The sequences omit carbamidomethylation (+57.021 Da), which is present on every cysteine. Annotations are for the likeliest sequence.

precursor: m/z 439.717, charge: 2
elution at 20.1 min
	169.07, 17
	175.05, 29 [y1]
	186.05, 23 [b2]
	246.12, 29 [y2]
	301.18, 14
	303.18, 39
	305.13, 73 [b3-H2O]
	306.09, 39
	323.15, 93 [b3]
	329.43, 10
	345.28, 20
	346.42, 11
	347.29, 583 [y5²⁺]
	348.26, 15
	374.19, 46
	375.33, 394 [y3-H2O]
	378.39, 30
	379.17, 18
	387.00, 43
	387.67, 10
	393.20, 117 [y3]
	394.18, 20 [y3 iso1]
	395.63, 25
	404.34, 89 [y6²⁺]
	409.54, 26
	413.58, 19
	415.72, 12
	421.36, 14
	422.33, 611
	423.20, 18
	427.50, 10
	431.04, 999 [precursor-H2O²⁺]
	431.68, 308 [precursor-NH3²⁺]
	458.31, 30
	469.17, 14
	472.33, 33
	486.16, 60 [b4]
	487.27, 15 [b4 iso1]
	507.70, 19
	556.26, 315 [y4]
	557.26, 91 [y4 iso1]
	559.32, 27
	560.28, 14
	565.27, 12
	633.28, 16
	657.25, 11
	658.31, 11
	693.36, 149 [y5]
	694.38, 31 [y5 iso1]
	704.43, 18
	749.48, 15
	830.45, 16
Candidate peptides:
#1 ANHYFAR (0.99)
Modified residues: none
Elemental formula: C40H55N13O10
Calculated mass: 877.4195 Da
Intensity explained: 73%
Cleavages seen: 6 of 6
Measured neutral mass: 877.419 Da
Residues the ladder does not order: none

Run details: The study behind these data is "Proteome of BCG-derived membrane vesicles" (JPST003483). The material is from Mycobacterium tuberculosis variant bovis BCG. Sample conditions: strain: BCG; material: membrane vesicles; extract: SDS-PAGE in-gel tryptic digest. Proteolytic enzyme: trypsin. The mass spectrometer used for acquisition was LTQ Orbitrap Velos Pro. Fragments were measured at unit resolution, so match them within 0.5 m/z.